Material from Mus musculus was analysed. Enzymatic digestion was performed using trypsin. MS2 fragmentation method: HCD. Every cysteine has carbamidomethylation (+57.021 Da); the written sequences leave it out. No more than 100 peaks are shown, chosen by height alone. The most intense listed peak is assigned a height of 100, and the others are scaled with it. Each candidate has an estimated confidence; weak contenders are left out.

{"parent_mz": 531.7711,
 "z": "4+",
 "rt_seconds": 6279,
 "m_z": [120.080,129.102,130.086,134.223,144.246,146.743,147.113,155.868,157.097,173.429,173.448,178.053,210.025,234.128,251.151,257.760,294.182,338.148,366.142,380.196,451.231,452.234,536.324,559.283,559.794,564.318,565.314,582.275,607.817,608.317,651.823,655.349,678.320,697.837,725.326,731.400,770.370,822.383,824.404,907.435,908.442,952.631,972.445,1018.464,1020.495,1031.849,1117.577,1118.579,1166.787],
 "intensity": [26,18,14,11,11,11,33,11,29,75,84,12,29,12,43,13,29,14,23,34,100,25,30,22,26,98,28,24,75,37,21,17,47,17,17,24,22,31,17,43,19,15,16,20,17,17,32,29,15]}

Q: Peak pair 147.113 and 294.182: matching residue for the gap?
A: The spacing comes out at 147.069. That corresponds to phenylalanine (F), residue mass 147.068.

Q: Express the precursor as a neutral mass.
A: With 1.00728 as the proton mass, (m/z − 1.00728) × 4 = 2123.055 Da.

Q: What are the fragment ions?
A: 147.113 = y1, 294.182 = y2, 655.349 = y5, 770.370 = y6, 907.435 = y7, 1117.577 = y9, 559.283 = y9 2+, 607.817 = y10 2+, 251.151 = b2, 380.196 = b3, 451.231 = b4, 564.318 = b5, 129.102 = y1-H2O, 130.086 = y1-NH3, 536.324 = a5, 338.148 = int. HEA, 725.326 = int. PIHDFD, 120.080 = imm F, 452.234 = b4 isotope, 608.317 = y10 2+ isotope, 908.442 = y7 isotope, 1118.579 = y9 isotope

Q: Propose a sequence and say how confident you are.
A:
1. IHEAIMQSPPIHDFDVFK	almost certain, 99%

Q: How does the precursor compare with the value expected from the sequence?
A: Theoretical m/z = 531.7700, thus error = +2.0 ppm.

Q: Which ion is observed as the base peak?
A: The peak at m/z 451.231 is b4: the first 4 residues (IHEA), charge 1+.